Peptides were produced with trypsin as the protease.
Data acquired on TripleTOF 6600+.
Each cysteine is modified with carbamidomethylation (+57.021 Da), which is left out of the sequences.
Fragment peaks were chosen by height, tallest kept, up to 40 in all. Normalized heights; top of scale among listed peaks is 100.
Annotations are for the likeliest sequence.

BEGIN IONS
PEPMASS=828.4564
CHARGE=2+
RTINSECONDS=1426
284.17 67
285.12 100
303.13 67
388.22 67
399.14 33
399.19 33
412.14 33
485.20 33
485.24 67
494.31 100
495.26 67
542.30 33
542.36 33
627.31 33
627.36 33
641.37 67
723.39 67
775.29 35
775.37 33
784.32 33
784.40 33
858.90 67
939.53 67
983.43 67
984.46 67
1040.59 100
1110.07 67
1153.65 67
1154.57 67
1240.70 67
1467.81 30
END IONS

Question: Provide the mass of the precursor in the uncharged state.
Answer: First m/z − 1.00728, then × 2: 1654.898 Da.

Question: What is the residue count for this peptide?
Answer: 15 residues long.

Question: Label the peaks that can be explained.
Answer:
| m/z | ion |
|---|---|
| 284.17 | y2 |
| 494.31 | y4 |
| 641.37 | y5 |
| 939.53 | y8 |
| 1040.59 | y9 |
| 1240.70 | y11 |
| 1467.81 | y13 |
| 303.13 | b3 |
| 285.12 | b3-18 |
| 399.19 | b4-17 |
| 485.24 | b5-18 |

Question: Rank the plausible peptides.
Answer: TSNISLTAQVFPLHK
Certainty: confident, 99%

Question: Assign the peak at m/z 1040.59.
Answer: The ion y9 gives the peak at m/z 1040.59; it corresponds to the last 9 residues (TAQVFPLHK), charge 1+.

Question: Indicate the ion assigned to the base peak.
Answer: m/z 285.12 is identified as b3-18, representing the first 3 residues (TSN), charge 1+ after loss of water.

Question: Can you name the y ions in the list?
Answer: y2, y4, y5, y8, y9, y11 and y13.